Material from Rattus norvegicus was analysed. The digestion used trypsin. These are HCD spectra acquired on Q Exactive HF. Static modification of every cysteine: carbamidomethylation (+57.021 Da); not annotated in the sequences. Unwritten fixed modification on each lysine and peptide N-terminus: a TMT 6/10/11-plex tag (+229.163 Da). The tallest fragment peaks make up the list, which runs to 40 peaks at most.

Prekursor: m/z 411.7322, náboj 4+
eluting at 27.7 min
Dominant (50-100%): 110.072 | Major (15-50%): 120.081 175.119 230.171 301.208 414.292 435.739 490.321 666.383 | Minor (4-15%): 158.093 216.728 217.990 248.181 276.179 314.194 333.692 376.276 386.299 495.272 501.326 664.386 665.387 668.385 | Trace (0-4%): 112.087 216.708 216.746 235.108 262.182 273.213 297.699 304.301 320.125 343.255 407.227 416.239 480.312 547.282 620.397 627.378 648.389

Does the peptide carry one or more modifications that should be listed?
No, none.

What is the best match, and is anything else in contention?
AIHDFGFHNK, 0.99

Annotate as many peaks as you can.
* 376.276 = y1
* 490.321 = y2
* 627.378 = y3
* 314.194 = y3++
* 416.239 = y5++
* 547.282 = y7++
* 301.208 = b1
* 414.292 = b2
* 276.179 = b3++
* 666.383 = b4
* 333.692 = b4++
* 407.227 = b5++
* 435.739 = b6++
* 273.213 = a1
* 386.299 = a2
* 320.125 = internal-DFG
* 110.072 = immonium H
* 120.081 = immonium F
* 230.171 = cleaved tag